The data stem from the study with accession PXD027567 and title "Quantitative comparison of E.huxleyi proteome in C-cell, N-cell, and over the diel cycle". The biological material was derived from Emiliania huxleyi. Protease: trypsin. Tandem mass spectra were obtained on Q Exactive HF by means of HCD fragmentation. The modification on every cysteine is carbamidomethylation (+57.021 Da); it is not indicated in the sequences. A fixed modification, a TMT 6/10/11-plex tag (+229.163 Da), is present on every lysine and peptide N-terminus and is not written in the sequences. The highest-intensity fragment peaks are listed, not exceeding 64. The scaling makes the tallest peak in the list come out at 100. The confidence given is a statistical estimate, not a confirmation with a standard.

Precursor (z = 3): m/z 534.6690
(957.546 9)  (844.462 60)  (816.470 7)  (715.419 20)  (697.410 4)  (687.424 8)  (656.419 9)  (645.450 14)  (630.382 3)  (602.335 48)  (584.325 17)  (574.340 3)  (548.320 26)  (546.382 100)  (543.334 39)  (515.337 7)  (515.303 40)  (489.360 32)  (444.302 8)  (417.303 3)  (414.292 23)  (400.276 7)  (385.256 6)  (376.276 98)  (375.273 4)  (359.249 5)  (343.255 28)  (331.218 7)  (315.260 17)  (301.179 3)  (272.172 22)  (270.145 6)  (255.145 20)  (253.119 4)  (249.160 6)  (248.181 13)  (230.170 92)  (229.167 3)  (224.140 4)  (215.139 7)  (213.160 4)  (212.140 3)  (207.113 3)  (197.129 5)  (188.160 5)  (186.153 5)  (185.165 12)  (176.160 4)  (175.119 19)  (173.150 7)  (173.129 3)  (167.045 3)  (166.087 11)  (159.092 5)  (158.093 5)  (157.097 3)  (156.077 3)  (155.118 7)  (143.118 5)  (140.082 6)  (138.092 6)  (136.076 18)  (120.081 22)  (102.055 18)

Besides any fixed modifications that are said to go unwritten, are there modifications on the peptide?
Nope.

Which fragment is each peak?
[(376.28, "y1 +K"), (489.36, "y2 +L"), (546.38, "y3 +G"), (645.45, "y4 +V"), (343.26, "b1 +I"), (400.28, "b2 +G"), (515.30, "b3 +D"), (602.34, "b4 +S"), (715.42, "b5 +I"), (844.46, "b6 +E"), (957.55, "b7 +I"), (359.25, "y1-17"), (584.33, "b4-18"), (697.41, "b5-18"), (315.26, "a1"), (574.34, "a4"), (687.42, "a5"), (816.47, "a6"), (157.10, "int. VG"), (185.17, "int. IV-28"), (213.16, "int. IV"), (102.06, "immonium E"), (230.17, "cleaved tag")]

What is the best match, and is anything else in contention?
IGDSIEIVGLK, very strong

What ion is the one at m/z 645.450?
The annotation at m/z 645.450 is y4, which stands for the last 4 residues (VGLK), charge 1+.